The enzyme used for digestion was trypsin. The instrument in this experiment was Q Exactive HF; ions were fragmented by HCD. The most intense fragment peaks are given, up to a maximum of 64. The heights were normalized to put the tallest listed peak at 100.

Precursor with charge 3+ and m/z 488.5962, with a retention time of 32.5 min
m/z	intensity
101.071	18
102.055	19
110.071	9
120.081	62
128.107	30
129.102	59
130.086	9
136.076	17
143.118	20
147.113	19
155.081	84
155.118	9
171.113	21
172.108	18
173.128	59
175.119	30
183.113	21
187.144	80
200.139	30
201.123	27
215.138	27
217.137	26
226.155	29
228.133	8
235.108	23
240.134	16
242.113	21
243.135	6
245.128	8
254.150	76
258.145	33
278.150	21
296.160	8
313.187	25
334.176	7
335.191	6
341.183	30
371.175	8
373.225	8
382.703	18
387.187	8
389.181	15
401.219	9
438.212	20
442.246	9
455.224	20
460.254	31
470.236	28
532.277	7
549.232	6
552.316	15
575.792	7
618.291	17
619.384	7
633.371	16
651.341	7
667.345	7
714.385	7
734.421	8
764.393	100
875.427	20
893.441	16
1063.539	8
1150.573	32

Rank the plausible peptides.
VTISGLEPDNKYK, 0.99

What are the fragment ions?
102.055 imm. E | 129.102 y1-H2O+ | 130.086 y1-NH3+ | 136.076 imm. Y | 147.113 y1+ | 173.128 a2+ | 183.113 b2-H2O+ | 201.123 b2+ | 240.134 int. ISG-H2O | 258.145 int. ISG | 334.176 y5++ | 382.703 y6++ | 387.187 int. SGLE | 438.212 y7-H2O++ | 455.224 int. PDNK | 532.277 y9++ | 552.316 y4+ | 575.792 y10++ | 618.291 int. PDNKY | 667.345 y5+ | 764.393 y6+ | 875.427 y7-H2O+ | 893.441 y7+ | 1063.539 y9+ | 1150.573 y10+

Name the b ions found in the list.
b2.

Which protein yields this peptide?
Tenascin-X (TNXB, P22105), residues 2356 to 2368.